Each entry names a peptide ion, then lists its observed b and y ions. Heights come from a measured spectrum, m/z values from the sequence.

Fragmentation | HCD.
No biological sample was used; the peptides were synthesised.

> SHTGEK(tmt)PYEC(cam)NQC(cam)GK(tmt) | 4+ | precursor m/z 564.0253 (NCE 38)
433.297 [1.00] y2+
593.328 [0.61] y3+
225.098 [0.56] b2+
435.238 [0.48] b6++
376.276 [0.33] y1+
629.817 [0.25] b9++
565.296 [0.12] b8++
326.146 [0.10] b3+
297.168 [0.08] y3++
709.832 [0.08] b10++
483.764 [0.07] b7++
869.468 [0.06] b6+
721.386 [0.05] y4+
766.854 [0.04] b11++

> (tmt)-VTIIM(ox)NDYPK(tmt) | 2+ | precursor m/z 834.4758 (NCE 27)
803.490 [1.00] b5+
636.392 [0.50] y3+
473.328 [0.36] y2+
1032.560 [0.21] b7+
329.239 [0.18] b1+
543.370 [0.18] b3+
656.454 [0.14] b4+
376.276 [0.07] y1+
430.286 [0.07] b2+
865.462 [0.07] y5+
1125.581 [0.07] y7+
1195.623 [0.07] b8+
1339.713 [0.07] y9+
1012.497 [0.04] y6+

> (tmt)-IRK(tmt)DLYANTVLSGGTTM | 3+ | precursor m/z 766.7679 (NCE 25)
873.538 [1.00] b11++
1024.599 [0.89] b15++
251.106 [0.67] y2+
816.995 [0.67] b10++
974.075 [0.67] b14++
917.054 [0.44] b12++
945.564 [0.33] b13++
150.058 [0.22] y1+
486.324 [0.11] b4++
553.229 [0.11] y6+
716.937 [0.11] b8++
1075.123 [0.11] b16++

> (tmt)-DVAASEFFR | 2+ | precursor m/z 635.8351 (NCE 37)
802.414 [1.00] b6+
345.197 [0.88] b1+
175.119 [0.80] y1+
926.473 [0.74] y8+
586.340 [0.55] b4+
469.256 [0.51] y3+
515.303 [0.49] b3+
673.372 [0.46] b5+
444.266 [0.38] b2+
949.483 [0.35] b7+
827.405 [0.33] y7+
756.367 [0.17] y6+
322.187 [0.11] y2+
685.330 [0.11] y5+
1096.551 [0.11] b8+
598.298 [0.06] y4+

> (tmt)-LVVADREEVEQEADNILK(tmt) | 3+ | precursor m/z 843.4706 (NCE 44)
343.254 [1.00] b1+
376.276 [0.89] y1+
442.323 [0.80] b2+
489.360 [0.66] y2+
541.391 [0.59] b3+
727.455 [0.54] b5+
612.428 [0.35] b4+
716.487 [0.27] y4+
906.962 [0.24] b14++
571.324 [0.19] b8++
602.444 [0.14] y3+
813.930 [0.13] b12++
685.380 [0.11] b10++
963.984 [0.11] b15++
749.409 [0.10] b11++
1369.752 [0.10] b10+
902.551 [0.09] y6+
1141.641 [0.09] b8+
1812.918 [0.09] b14+
831.514 [0.08] y5+
506.803 [0.05] b7++
694.385 [0.05] y10++
620.859 [0.04] b9++
849.449 [0.04] b13++
883.556 [0.03] b6+

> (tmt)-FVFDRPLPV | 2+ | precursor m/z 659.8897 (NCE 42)
215.139 [1.00] y2+
377.239 [0.41] b1+
476.307 [0.41] b2+
581.377 [0.32] y5+
738.402 [0.27] b4+
623.375 [0.17] b3+
447.755 [0.16] b5++
843.472 [0.09] y7+
942.541 [0.09] y8+
496.282 [0.04] b6++
425.276 [0.03] y4+
552.824 [0.03] b7++
696.404 [0.03] y6+
328.223 [0.02] y3+
601.350 [0.02] b8++
894.503 [0.01] b5+